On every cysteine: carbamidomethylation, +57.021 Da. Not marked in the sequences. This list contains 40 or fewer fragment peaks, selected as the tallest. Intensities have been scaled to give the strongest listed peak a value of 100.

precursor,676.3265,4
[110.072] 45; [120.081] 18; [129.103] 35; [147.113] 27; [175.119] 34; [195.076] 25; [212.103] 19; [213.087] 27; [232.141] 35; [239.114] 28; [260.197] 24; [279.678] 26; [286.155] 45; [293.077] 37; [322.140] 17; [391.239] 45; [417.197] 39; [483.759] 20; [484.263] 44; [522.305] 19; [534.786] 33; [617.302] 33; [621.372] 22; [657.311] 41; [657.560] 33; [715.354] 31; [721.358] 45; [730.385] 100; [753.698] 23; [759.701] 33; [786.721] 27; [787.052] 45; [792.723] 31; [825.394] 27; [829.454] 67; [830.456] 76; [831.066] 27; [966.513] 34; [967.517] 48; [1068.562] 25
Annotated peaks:
ion	m/z
y1 +R	175.119
y4++ +NRL	279.678
y17+++	721.358
y18+++ +D	759.701
y19+++ +V	792.723
y20+++ +D	831.066
b2 +NP	212.103
b2-NH3	195.076
F immonium	120.081
Potential peptides: {"NPDVDTSFLPDRDREEEENRLR": "probable, 90%"}
Modifications: none | Chemical formula: C111H176N36O43 | Calculated mass: 2701.2692 Da | Precursor mass error: +2.8 ppm | Intensity explained: 18%
Likely also present: LGITHVLNAAEGR (2+), giving y2 232.141, b5 522.305, y6 617.302, b6 621.372, y7 730.385, y8 829.454, y9 966.513

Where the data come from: Organism: Homo sapiens. The sample: strain: SW480; material: colon carcinoma cells; treatment: KP1537; extract: cytoplasmic fraction; method: shotgun LC-MS/MS, Q Exactive. The enzyme used for digestion was trypsin. Which fragmentation method? HCD.